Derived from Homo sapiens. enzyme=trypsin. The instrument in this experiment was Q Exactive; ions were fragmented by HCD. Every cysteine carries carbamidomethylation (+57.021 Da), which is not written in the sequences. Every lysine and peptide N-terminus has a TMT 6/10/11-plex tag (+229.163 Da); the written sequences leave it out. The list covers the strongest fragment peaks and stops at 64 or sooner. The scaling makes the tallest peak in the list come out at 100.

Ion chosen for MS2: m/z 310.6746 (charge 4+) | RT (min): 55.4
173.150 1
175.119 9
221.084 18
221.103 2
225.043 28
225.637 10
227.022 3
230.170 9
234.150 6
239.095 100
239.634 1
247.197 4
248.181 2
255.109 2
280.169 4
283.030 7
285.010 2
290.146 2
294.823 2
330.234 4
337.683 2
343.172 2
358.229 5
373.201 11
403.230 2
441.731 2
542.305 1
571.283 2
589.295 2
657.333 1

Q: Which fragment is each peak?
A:
m/z 373.201: y6++
m/z 175.119: y1
m/z 230.170: cleaved tag
m/z 358.229: b1
m/z 330.234: a1
m/z 280.169: y4++
m/z 337.683: y5++
m/z 403.230: y3
m/z 290.146: y2
m/z 441.731: y7++
m/z 294.823: y7+++
m/z 239.634: b2-NH3++
m/z 657.333: y5-NH3
m/z 542.305: y4-NH3

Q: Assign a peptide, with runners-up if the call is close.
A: QHADRLDR
Estimated confidence: 0.99

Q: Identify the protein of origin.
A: PHD finger protein 14 (PHF14, O94880), residues 497 to 504.

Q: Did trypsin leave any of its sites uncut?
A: The peptide has 1, after R5.

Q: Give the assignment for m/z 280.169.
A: m/z 280.169: y4++, the last 4 residues (RLDR), charge 2+.